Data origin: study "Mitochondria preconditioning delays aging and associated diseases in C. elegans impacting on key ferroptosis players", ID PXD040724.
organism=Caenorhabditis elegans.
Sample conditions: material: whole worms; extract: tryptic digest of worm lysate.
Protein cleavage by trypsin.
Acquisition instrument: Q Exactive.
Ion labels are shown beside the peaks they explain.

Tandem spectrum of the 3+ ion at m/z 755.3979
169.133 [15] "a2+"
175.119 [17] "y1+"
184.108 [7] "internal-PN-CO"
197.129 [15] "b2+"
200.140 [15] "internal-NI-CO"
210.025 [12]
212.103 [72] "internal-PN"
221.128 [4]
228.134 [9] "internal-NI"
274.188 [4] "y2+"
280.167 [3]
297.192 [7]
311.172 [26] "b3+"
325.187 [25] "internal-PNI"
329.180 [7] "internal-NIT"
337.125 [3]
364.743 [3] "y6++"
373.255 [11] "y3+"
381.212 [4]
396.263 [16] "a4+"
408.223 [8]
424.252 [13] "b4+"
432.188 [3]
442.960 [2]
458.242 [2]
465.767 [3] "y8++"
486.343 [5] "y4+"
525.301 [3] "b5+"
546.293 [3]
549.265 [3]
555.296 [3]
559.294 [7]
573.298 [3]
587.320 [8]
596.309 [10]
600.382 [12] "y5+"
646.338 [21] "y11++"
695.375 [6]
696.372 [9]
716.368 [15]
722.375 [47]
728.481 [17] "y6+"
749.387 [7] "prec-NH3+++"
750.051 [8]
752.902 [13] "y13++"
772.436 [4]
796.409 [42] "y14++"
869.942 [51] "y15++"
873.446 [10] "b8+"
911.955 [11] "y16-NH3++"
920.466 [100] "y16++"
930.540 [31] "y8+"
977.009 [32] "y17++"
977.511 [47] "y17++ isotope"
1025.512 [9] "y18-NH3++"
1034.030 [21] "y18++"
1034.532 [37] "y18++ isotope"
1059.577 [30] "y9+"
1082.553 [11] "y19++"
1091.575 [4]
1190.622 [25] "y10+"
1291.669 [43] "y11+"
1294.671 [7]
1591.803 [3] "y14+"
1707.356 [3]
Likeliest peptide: VPNITFSNVTMESDKNIVVR selected as M+1 [highly likely, 90%]
PTMs: none
Molecular formula: C98H163N27O32S
Monoisotopic mass: 2262.1678 Da
Cleavages seen: 18 of 19
Order not shown by the fragments: S13-D14